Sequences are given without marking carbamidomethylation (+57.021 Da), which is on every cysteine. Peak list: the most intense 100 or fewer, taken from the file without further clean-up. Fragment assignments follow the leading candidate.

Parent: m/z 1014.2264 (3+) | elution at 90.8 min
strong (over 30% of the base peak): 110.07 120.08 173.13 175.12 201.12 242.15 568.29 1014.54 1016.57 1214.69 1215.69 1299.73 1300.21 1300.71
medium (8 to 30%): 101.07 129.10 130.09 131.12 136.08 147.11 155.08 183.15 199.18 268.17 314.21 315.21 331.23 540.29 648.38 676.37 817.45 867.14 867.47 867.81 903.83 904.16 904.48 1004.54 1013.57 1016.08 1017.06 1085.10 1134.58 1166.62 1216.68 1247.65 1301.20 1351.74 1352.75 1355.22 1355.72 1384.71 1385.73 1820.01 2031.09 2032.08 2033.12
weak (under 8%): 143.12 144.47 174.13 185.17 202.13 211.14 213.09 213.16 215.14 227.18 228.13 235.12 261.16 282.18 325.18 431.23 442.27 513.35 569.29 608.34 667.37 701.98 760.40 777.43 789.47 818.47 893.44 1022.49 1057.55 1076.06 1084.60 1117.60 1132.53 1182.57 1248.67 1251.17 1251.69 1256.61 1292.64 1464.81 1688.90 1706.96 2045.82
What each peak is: y1 = 175.12 | y5 = 648.38 | y6 = 777.43 | y8 = 1004.54 | y10 = 1214.69 | y11 = 1351.74 | y11^2 = 676.37 | y12 = 1464.81 | y13^2 = 789.47 | y14 = 1706.96 | y15 = 1820.01 | y17^2 = 1016.57 | y19^2 = 1166.62 | y22^2 = 1300.21 | b2 = 201.12 | b3 = 314.21 | b4 = 442.27 | y6-NH3 = 760.40 | y11-H2O^2 = 667.37 | y23-H2O^2 = 1355.22 | a2 = 173.13 | internal PG = 155.08 | internal PI-CO = 183.15 | internal VI-CO = 185.17 | internal LL-CO = 199.18 | internal PI = 211.14 | internal PD = 213.09 | internal VI = 213.16 | internal LL = 227.18 | internal IN = 228.13 | internal HP = 235.12 | internal IQ = 242.15 | internal FL = 261.16 | internal PGI = 268.17 | internal PIN = 325.18 | internal PGIY = 431.23 | internal PGIYH = 568.29 | imm(Q) = 101.07 | imm(H) = 110.07 | imm(F) = 120.08 | imm(Y) = 136.08 | a2 13C = 174.13 | b2 13C = 202.13 | internal PGIYH 13C = 569.29 | y10 13C = 1215.69 | y22^2 13C = 1300.71 | y22^2 13C2 = 1301.20 | y11 13C = 1352.75 | y23-H2O^2 13C = 1355.72
First choice: TVIQPGIYHPDIQ[Deamidated]LLHPINLEFLVNR
Confidence in the match: 80%
Also possible: TVIQPGIYHPDIQLLHPINLEFLVNR picked at isotope +1, 15%
The 1 Da shift has two readings: isotope or deamidation.
Measured neutral mass: 3039.657 Da

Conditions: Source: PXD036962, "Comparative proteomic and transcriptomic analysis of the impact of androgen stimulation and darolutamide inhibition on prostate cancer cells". Sample source (organism): Homo sapiens. The sample: strain: VCaP; material: prostate cancer cell line. The enzyme used for digestion was trypsin. Precursors were fragmented using HCD; instrument: Q Exactive Plus.